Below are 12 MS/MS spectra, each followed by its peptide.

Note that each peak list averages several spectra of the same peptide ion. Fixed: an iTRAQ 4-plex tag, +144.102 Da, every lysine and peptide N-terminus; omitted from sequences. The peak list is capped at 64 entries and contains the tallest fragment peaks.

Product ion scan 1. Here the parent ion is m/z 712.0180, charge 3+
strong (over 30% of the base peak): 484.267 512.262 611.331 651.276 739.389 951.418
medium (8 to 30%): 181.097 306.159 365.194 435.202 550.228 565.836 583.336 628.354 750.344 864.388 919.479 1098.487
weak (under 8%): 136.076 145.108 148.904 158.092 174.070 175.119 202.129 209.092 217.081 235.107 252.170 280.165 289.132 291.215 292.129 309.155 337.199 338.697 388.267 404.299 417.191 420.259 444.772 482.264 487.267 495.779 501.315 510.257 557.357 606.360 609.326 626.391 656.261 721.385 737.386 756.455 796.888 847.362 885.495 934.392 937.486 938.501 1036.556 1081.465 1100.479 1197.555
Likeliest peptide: GYFVQPTVFSNVTDEMR
Posterior probability: 0.99
PTMs: only the fixed ones
Matched peaks: imm. Y (136.076), cleaved tag (145.108), y(1)-NH3 (158.092), y(1) (175.119), b(1) (202.129), TD internal (217.081), FS internal (235.107), y(2)-NH3 (289.132), y(2) (306.159), a(2) (337.199), b(2) (365.194), y(3)-H2O (417.191), y(3) (435.202), a(3) (484.267), b(3) (512.262), y(4) (550.228), a(4) (583.336), b(4) (611.331), y(5) (651.276), b(5)-H2O (721.385), b(5) (739.389), y(6) (750.344), y(7)-NH3 (847.362), y(7) (864.388), b(7)-H2O (919.479), y(8)-NH3 (934.392), b(7) (937.486), b(7) isotope (938.501), y(8) (951.418), b(8) (1036.556), y(9)-NH3 (1081.465), y(9) (1098.487), y(10) (1197.555)

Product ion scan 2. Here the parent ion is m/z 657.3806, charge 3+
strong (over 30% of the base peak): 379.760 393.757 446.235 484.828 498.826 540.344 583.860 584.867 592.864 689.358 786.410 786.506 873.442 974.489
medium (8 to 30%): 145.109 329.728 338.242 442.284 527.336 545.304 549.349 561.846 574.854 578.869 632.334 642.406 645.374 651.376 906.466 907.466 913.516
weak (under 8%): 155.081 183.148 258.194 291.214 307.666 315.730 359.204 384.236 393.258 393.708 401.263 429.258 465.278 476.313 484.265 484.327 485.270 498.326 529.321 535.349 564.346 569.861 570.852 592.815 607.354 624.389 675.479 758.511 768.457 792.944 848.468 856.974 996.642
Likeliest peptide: LQKQPLTSPGSVSPSR
Posterior probability: 0.99
PTMs: only the fixed ones
Matched peaks: cleaved tag (145.109), PG internal (155.081), b(1) (258.194), y(6)-H2O 2+ (307.666), b(3) 2+ (329.728), y(3) (359.204), y(8) 2+ (393.708), b(4) 2+ (393.757), QK internal (401.263), b(5) 2+ (442.284), y(4) (446.235), b(6) 2+ (498.826), QKQ internal (529.321), b(7)-H2O 2+ (540.344), y(5) (545.304), b(7) 2+ (549.349), b(8)-H2O 2+ (583.860), y(12) 2+ (592.815), b(8) 2+ (592.864), y(6) (632.334), parent-H2O 3+ (651.376), y(7) (689.358), a(4) (758.511), y(8) (786.410), b(4) (786.506), y(14) 2+ (792.944), y(15)-NH3 2+ (848.468), y(15) 2+ (856.974), y(9) (873.442), y(10) (974.489), b(6) (996.642)

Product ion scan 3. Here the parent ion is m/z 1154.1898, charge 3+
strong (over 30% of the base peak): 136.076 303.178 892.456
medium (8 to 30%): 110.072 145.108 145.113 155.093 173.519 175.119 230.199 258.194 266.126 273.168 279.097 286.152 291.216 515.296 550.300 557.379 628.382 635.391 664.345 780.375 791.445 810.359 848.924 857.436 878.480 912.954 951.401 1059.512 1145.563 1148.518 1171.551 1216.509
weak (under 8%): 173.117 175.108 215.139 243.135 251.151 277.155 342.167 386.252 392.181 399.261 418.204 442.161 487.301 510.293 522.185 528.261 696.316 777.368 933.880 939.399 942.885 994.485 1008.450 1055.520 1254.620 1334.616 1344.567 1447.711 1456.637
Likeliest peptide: IYENDIYDYLLHQYEQNYENMFDQR
Posterior probability: 0.99
PTMs: only the fixed ones
Matched peaks: imm. H (110.072), imm. Y (136.076), cleaved tag (145.108), y(1) (175.119), a(1) (230.199), LH internal (251.151), b(1) (258.194), HQ internal (266.126), IY internal (277.155), YD internal (279.097), y(2)-NH3 (286.152), y(2) (303.178), DIY internal (392.181), y(3) (418.204), YDY internal (442.161), YEND internal (522.185), b(3) (550.300), b(4) (664.345), y(5) (696.316), y(6) (810.359), b(12) 2+ (848.924), b(6) (892.456), b(13) 2+ (912.954), y(7) (939.399), y(14)-NH3 2+ (942.885), y(14) 2+ (951.401), b(14) 2+ (994.485), b(7) (1055.520), parent-NH3 3+ (1148.518), b(17)-NH3 2+ (1171.551), y(9) (1216.509), y(10) (1344.567)

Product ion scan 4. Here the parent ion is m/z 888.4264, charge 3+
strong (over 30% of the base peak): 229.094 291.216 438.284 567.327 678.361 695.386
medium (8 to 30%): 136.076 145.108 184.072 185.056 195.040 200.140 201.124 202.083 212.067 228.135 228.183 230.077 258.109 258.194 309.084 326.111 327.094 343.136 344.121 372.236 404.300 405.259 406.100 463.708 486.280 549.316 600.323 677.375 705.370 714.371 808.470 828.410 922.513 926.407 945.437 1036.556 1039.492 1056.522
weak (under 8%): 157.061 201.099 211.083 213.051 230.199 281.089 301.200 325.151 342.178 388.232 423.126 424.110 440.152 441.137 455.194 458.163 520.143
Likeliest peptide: INNNNNDINDNNNNNIQEFK
Posterior probability: 0.99
PTMs: only the fixed ones
Matched peaks: cleaved tag (145.108), IN-CO internal (200.140), NN-CO internal (201.099), ND-CO internal (202.083), IN internal (228.135), NN internal (229.094), ND internal (230.077), a(1) (230.199), QE internal (258.109), b(1) (258.194), y(1) (291.216), NNI internal (342.178), NNN internal (343.136), NND internal (344.121), b(2) (372.236), y(2) (438.284), NNND internal (458.163), b(3) (486.280), y(3)-H2O (549.316), y(3) (567.327), b(4) (600.323), y(4)-H2O (677.375), y(4)-NH3 (678.361), y(4) (695.386), b(5) (714.371), y(5) (808.470), b(6) (828.410), y(6) (922.513), b(7)-NH3 (926.407), y(7) (1036.556), b(8)-NH3 (1039.492), b(8) (1056.522)

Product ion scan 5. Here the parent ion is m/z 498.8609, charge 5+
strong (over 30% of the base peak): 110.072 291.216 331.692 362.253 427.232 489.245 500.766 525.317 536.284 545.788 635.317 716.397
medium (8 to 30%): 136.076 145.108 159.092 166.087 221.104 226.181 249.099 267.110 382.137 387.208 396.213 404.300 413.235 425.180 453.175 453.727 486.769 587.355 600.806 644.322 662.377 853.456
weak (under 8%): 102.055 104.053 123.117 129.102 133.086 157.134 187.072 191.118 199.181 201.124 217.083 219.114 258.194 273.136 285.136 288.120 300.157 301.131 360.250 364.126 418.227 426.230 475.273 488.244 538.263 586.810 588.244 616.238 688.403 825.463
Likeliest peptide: ITDLEHFAESLIADEHYAK
Posterior probability: 0.99
PTMs: only the fixed ones
Matched peaks: imm. E (102.055), imm. H (110.072), imm. Y (136.076), cleaved tag (145.108), AD internal (187.072), FA-CO internal (191.118), SL internal (201.124), TD internal (217.083), FA internal (219.114), EH-H2O internal (249.099), b(1) (258.194), EH internal (267.110), HY-CO internal (273.136), HF internal (285.136), AES internal (288.120), y(1) (291.216), IAD internal (300.157), HY internal (301.131), y(4) 2+ (331.692), y(2) (362.253), DEH-H2O internal (364.126), DEH internal (382.137), y(5)-H2O 2+ (387.208), y(5) 2+ (396.213), LIAD internal (413.235), b(6)-H2O 2+ (418.227), b(6) 2+ (427.232), ADEH internal (453.175), y(6) 2+ (453.727), y(7) 2+ (489.245), b(7) 2+ (500.766), y(3) (525.317), b(8) 2+ (536.284), y(8) 2+ (545.788), b(4) (587.355), b(9) 2+ (600.806), y(15) 3+ (635.317), b(10) 2+ (644.322), y(4) (662.377), a(5) (688.403), b(5) (716.397), a(6) (825.463), b(6) (853.456)

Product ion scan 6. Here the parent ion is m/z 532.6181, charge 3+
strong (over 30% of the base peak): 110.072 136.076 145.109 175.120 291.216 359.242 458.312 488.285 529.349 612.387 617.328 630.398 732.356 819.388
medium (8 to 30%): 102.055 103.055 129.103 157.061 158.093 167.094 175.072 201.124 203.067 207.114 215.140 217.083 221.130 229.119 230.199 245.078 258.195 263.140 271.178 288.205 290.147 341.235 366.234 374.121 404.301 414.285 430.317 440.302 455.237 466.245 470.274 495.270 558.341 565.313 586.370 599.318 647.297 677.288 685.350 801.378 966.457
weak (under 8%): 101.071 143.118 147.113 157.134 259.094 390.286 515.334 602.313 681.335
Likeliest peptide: ITVATFSDEEAIR
Posterior probability: 0.99
PTMs: only the fixed ones
Matched peaks: imm. E (102.055), cleaved tag (145.109), y(1)-NH3 (158.093), SD-CO internal (175.072), y(1) (175.120), TV internal (201.124), SD internal (203.067), DE-CO internal (217.083), a(1) (230.199), DE internal (245.078), b(1) (258.195), EE internal (259.094), y(2)-NH3 (271.178), y(2) (288.205), b(2)-H2O (341.235), b(2) (359.242), DEE internal (374.121), a(3) (430.317), b(3)-H2O (440.302), b(3) (458.312), y(4)-H2O (470.274), y(4) (488.285), b(4) (529.349), y(5)-H2O (599.318), b(5)-H2O (612.387), y(5) (617.328), b(5) (630.398), y(6) (732.356), y(7)-H2O (801.378), y(7) (819.388), y(8) (966.457)

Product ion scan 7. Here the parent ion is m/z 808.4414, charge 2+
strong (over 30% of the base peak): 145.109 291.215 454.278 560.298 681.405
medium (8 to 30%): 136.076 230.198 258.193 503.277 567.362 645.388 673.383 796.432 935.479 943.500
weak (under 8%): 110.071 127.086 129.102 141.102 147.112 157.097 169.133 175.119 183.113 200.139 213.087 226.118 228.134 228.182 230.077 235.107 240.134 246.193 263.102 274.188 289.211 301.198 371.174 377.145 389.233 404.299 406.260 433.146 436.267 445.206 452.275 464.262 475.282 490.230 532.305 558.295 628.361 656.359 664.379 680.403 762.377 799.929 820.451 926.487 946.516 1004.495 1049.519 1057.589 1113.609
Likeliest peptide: IMNGIFDNIYK
Posterior probability: 0.99
PTMs: only the fixed ones
Matched peaks: imm. Y (136.076), cleaved tag (145.109), NI-CO internal (200.139), NI internal (228.134), DN internal (230.077), a(1) (230.198), FD-CO internal (235.107), b(1) (258.193), FD internal (263.102), y(1)-NH3 (274.188), y(1) (291.215), FDN internal (377.145), b(2) (389.233), y(2)-H2O (436.267), y(2) (454.278), a(3) (475.282), IFDN internal (490.230), b(3) (503.277), a(4) (532.305), b(4) (560.298), y(3) (567.362), a(5) (645.388), b(5)-NH3 (656.359), y(4)-NH3 (664.379), b(5) (673.383), y(4) (681.405), y(5) (796.432), parent-NH3 2+ (799.929), b(6) (820.451), b(7) (935.479), y(6) (943.500), b(8) (1049.519), y(8) (1113.609)

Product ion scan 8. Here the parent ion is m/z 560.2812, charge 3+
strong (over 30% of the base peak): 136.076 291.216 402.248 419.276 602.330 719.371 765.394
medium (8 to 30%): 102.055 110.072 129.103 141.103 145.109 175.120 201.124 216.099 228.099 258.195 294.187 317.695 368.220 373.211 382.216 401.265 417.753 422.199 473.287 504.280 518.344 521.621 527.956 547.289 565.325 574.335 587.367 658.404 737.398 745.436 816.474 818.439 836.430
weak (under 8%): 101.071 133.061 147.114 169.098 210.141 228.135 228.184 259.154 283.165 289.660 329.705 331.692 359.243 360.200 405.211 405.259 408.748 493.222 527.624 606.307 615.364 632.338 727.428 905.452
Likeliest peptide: ITNEYASAS[Phospho]VQK
Posterior probability: 0.98
PTMs: phosphorylation on S9
Matched peaks: imm. Q (101.071), imm. E (102.055), imm. Y (136.076), cleaved tag (145.109), y(2) 2+ (210.141), TN internal (216.099), VQ internal (228.135), b(1) (258.195), y(1) (291.216), y(4)-H3PO4 2+ (294.187), y(5)-H3PO4 2+ (329.705), b(2) (359.243), y(2)-H2O (401.265), y(2)-NH3 (402.248), y(2) (419.276), b(3) (473.287), y(3) (518.344), parent-H3PO4 3+ (527.624), parent-H3PO4 3+ isotope (527.956), a(4) (574.335), y(4)-H3PO4 (587.367), b(4) (602.330), y(5)-H3PO4 (658.404), a(5) (737.398), y(6)-H3PO4 (745.436), b(5) (765.394), y(7)-H3PO4 (816.474), b(6) (836.430), b(7)-H2O (905.452)

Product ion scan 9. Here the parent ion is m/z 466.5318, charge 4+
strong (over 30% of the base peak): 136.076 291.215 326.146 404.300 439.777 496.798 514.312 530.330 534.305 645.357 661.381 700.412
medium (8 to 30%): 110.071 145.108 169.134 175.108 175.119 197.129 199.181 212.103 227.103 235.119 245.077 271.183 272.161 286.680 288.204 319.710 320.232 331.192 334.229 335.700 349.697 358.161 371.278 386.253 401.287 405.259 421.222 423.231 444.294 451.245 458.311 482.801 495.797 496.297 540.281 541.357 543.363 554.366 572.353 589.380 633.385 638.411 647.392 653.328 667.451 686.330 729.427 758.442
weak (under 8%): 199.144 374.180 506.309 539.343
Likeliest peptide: KHLPNNLLDELLR
Posterior probability: 0.99
PTMs: only the fixed ones
Matched peaks: imm. H (110.071), cleaved tag (145.108), y(1) (175.119), y(2) (288.204), PNN internal (326.146), b(3) 2+ (334.229), LDE internal (358.161), y(3) (401.287), b(5) 2+ (439.777), b(6) 2+ (496.798), y(4) (530.330), b(2) (554.366), y(5) (645.357), b(3) (667.451), y(6) (758.442)

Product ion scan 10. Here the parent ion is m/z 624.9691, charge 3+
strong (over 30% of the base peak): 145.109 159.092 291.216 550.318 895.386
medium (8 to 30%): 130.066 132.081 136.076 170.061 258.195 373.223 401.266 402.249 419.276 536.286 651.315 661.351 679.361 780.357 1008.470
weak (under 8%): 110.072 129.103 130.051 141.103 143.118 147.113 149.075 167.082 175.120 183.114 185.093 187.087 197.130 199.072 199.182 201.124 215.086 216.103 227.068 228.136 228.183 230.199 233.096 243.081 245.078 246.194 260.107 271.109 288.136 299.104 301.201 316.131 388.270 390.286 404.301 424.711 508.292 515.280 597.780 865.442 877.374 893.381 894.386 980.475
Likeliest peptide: IDYDEDLWEMQK
Posterior probability: 0.99
PTMs: only the fixed ones
Matched peaks: imm. Y (136.076), cleaved tag (145.109), imm. W (159.092), DE-H2O internal (227.068), a(1) (230.199), DE internal (245.078), b(1) (258.195), MQ internal (260.107), WE-CO internal (288.136), y(1) (291.216), WE internal (316.131), b(2) (373.223), y(2)-H2O (401.266), y(2)-NH3 (402.249), y(2) (419.276), y(5)-NH3 2+ (424.711), a(3) (508.292), b(3) (536.286), y(3) (550.318), b(4) (651.315), y(4)-H2O (661.351), y(4) (679.361), b(5) (780.357), y(5) (865.442), b(6)-H2O (877.374), b(6) (895.386), a(7) (980.475), b(7) (1008.470)

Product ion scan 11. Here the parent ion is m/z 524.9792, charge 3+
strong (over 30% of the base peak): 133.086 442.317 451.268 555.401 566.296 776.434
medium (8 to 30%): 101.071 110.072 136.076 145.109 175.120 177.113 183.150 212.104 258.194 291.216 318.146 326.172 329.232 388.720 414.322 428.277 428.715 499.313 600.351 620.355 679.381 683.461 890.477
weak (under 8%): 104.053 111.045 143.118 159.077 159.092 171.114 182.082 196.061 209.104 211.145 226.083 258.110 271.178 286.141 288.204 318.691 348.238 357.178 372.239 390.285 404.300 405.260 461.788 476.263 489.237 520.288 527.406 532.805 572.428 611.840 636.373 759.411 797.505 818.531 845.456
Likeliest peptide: IALIQNPLDYIR
Posterior probability: 0.99
PTMs: only the fixed ones
Matched peaks: imm. Q (101.071), imm. Y (136.076), cleaved tag (145.109), y(1) (175.120), PL-CO internal (183.150), PL internal (211.145), NP internal (212.104), b(1) (258.194), y(2)-NH3 (271.178), y(2) (288.204), PLD internal (326.172), b(2) (329.232), y(6) 2+ (388.720), a(3) (414.322), b(3) (442.317), y(3) (451.268), PLDY internal (489.237), a(4) (527.406), b(4) (555.401), y(4) (566.296), y(5) (679.381), b(5) (683.461), y(6)-NH3 (759.411), y(6) (776.434), b(6) (797.505), y(7) (890.477)

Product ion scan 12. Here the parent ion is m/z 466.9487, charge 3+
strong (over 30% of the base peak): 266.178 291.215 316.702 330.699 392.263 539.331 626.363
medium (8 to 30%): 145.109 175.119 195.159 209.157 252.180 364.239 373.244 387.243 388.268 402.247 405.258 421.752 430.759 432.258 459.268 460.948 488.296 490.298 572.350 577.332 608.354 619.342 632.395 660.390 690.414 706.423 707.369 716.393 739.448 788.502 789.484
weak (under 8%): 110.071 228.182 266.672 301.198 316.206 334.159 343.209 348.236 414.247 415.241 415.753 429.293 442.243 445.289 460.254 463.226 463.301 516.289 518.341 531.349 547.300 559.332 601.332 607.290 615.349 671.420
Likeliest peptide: KNEISFTK
Posterior probability: 0.99
PTMs: only the fixed ones
Matched peaks: cleaved tag (145.109), b(1) 2+ (209.157), b(2) 2+ (266.178), y(1) (291.215), b(3) 2+ (330.699), b(4) 2+ (387.243), y(2) (392.263), b(5)-H2O 2+ (421.752), b(5) 2+ (430.759), parent-H2O 3+ (460.948), b(2) (531.349), y(3) (539.331), y(4)-H2O (608.354), y(4) (626.363), a(3) (632.395), b(3) (660.390), y(5) (739.448)

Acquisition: Sample origin: Plasmodium falciparum. Peptides were fragmented with HCD.